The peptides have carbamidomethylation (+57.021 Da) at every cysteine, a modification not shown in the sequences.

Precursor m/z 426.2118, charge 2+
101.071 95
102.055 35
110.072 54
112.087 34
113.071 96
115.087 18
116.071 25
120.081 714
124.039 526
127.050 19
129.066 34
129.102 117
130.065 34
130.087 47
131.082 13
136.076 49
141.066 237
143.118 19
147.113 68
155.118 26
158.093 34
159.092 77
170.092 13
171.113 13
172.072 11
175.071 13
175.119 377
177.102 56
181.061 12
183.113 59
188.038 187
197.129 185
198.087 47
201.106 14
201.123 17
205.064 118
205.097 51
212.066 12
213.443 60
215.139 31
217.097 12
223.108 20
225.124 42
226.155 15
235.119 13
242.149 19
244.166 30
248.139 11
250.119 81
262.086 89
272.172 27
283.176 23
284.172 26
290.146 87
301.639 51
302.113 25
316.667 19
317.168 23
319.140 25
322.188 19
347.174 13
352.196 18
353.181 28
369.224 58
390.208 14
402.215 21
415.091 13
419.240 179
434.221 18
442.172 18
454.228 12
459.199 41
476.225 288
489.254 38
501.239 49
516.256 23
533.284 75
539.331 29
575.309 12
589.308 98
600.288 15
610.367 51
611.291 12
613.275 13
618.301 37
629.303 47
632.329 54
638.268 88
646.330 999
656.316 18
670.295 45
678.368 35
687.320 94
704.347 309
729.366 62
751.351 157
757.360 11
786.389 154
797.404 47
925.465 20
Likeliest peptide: FGNNPFR
How sure: 99%
Also possible: n/a
Modified residues: none
Molecular formula: C39H54N12O10
Mass error: +0.5 ppm
Explained intensity: 27%
Backbone bonds with an ion: 6 of 6
Precursor neutral mass: 850.409 Da
Identified fragments: y1 = 175.119, y2 = 322.188, y3 = 419.240, y4 = 533.284, y6 = 704.347, b2 = 205.097, b3 = 319.140, y1-NH3 = 158.093, y3-NH3 = 402.215, y4-NH3 = 516.256, y6-NH3 = 687.320, b3-NH3 = 302.113, a2 = 177.102, imm. R-NH3 = 112.087, imm. F = 120.081

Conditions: The sample was prepared from Xenopus laevis. Recorded for this sample: material: calvaria bone (frontoparietal); time: stage NF60 (metamorphic tadpole). Proteins were proteolysed with trypsin. Instrument used: Q Exactive HF-X. Processing: isotope clusters collapsed and converted to charge 1; other peaks left as measured.